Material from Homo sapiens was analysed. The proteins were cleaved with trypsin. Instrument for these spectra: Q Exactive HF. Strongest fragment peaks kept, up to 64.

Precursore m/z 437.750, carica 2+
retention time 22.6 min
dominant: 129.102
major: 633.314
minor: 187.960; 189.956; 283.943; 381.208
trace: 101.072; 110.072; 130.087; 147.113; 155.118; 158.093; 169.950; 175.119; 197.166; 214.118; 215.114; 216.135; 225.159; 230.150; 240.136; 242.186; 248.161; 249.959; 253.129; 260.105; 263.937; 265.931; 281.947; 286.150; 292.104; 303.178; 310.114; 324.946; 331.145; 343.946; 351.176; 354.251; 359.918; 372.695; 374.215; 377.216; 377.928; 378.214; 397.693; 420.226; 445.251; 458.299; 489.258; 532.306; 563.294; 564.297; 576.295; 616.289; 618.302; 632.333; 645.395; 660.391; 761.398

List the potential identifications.
LKGMAAAGR
ID confidence: firm
Could also be: n/a

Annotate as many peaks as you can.
175.12	y1+
303.18	y3+
374.22	y4+
445.25	y5+
576.30	y6+
633.31	y7+
381.21	y8++
242.19	b2+
158.09	y1-NH3+
215.11	y2-NH3+
286.15	y3-NH3+
616.29	y7-NH3+
372.70	y8-NH3++
225.16	b2-NH3+
214.12	AAA internal
260.11	GMA internal
331.15	GMAA internal

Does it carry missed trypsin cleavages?
1 found, after K2.

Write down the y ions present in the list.
y1, y3, y4, y5, y6, y7 and y8.